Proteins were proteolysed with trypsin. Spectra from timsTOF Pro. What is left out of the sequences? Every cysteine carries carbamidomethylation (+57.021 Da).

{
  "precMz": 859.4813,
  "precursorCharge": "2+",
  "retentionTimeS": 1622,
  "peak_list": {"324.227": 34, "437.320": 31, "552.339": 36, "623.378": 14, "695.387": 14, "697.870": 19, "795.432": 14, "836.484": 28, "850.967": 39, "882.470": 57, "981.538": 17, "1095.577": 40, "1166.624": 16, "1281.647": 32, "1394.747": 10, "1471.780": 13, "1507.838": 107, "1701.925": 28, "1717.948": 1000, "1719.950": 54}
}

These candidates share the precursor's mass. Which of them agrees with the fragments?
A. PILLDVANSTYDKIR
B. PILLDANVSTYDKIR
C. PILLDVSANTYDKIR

PILLDANVSTYDKIR, labeled B. Matches (b and y ions) = 11 for A, 14 for B and 9 for C.

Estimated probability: 0.99
What each peak is: 324.23 b3, 437.32 b4, 552.34 b5, 623.38 b6, 697.87 y12++, 795.43 y6, 836.48 b8, 850.97 p-NH3++, 882.47 y7, 981.54 y8, 1095.58 y9, 1166.62 y10, 1281.65 y11, 1394.75 y12, 1507.84 y13, 1717.95 p